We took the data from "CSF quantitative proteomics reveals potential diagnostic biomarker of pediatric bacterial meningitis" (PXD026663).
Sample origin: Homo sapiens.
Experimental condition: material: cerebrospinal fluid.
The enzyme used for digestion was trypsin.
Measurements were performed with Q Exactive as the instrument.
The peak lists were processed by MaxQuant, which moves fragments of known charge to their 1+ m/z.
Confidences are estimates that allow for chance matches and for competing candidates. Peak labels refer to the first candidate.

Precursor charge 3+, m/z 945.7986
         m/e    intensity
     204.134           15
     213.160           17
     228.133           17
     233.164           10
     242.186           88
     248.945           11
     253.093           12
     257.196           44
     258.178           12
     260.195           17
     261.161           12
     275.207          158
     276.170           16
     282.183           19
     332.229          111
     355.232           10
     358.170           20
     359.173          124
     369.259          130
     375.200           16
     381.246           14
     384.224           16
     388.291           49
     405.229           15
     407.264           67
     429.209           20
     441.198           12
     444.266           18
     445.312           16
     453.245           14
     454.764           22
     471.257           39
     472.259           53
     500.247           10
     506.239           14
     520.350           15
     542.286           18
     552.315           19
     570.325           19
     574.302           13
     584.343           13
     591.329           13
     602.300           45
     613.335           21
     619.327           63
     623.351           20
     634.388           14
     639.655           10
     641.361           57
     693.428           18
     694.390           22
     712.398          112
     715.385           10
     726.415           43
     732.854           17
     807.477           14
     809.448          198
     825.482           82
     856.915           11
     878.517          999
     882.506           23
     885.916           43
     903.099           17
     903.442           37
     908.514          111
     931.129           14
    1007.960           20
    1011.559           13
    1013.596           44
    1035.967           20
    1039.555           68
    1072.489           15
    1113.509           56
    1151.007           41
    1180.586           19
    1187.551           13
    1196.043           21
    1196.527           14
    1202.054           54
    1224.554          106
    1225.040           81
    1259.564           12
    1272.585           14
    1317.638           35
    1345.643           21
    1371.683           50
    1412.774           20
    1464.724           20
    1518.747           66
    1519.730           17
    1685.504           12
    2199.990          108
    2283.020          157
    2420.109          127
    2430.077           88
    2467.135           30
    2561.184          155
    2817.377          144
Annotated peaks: {"y1": 204.13, "y2": 332.23, "y3": 445.31, "y5": 693.43, "y9": 1180.59, "y10": 1317.64, "y11": 1464.72, "y11²⁺": 732.85, "y20": 2467.14, "b2": 213.16, "b3": 369.26, "b7": 809.45, "b7²⁺": 405.23, "b8": 908.51, "b8²⁺": 454.76, "b9": 1039.56, "b12": 1371.68, "b13": 1518.75, "b15²⁺": 885.92, "b20²⁺": 1196.04, "y20-H2O²⁺": 1225.04, "b19-H2O²⁺": 1113.51, "a9": 1011.56, "PEVD internal": 441.20}
Likeliest peptide: LVRPEVDVMC[Carbamidomethyl]TAFHDNEETFLKK[Carbamidomethyl]
Conf.: 30%
Other candidates: LVRPEVDVMC[Carbamidomethyl]TAFHDNE[Carbamidomethyl]ETFLKK (confidence 20%); LVRPEVDVMC[Carbamidomethyl]TAFHDNEETFLK[Carbamidomethyl]K (confidence 15%); something else (confidence 35%)
Localization is not certain.
Measured neutral mass: 2834.374 Da